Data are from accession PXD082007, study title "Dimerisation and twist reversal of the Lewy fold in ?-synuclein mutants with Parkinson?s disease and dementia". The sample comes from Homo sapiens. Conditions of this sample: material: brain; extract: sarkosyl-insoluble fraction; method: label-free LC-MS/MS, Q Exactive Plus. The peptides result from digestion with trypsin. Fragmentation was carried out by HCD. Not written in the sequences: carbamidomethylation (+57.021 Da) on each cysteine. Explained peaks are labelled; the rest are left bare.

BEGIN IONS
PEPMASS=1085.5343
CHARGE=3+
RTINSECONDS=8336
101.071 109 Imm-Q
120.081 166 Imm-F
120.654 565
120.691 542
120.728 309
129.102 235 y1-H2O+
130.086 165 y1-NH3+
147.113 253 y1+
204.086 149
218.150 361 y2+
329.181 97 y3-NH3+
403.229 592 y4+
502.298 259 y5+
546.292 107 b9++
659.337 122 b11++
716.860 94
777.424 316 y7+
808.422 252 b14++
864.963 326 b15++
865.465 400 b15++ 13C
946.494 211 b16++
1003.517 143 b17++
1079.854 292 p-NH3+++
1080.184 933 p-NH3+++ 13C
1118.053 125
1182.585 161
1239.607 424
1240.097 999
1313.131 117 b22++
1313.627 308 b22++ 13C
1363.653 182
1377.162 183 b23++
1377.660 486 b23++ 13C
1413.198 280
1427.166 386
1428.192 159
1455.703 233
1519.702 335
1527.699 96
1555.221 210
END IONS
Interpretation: GICFIRTSRPENAIIYNNNEDFQVGQAK
Reliability: 0.90
Precursor mass error: -3.9 ppm
Matched intensity: 55%
Cleavages seen: 12 of 27
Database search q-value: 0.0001
Organism: Homo sapiens
Measured neutral mass: 3253.581 Da
Order not fixed by the main ion series: G1-R9, P10-E11, N12-I14, N18-D21, G25-Q26